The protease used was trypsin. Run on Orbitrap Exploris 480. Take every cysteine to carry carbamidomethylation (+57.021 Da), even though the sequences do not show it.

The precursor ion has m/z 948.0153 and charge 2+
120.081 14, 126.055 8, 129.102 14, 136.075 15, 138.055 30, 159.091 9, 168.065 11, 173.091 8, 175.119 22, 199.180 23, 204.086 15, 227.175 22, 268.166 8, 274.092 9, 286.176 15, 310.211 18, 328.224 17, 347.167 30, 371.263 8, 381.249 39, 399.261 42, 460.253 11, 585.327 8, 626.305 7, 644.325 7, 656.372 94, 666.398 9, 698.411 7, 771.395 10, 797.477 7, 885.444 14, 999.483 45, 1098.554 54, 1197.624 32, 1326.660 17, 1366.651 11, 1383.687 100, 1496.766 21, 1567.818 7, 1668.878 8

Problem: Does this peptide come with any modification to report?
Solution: None.

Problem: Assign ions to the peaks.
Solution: 175.119: y1, 347.167: y3, 460.253: y4, 656.372: y6, 771.395: y7, 885.444: y8, 999.483: y9, 1098.554: y10, 1197.624: y11, 1326.660: y12, 1383.687: y13, 1496.766: y14, 1567.818: y15, 227.175: b2, 328.224: b3, 399.261: b4, 698.411: b7, 797.477: b8, 1366.651: y13-NH3, 310.211: b3-H2O, 381.249: b4-H2O, 199.180: a2, 371.263: a4, 173.091: TA internal, 268.166: ITA-H2O internal, 286.176: ITA internal

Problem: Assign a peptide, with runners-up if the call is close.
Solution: LITAIGEVVNNDPVIGDR
Conf.: 99%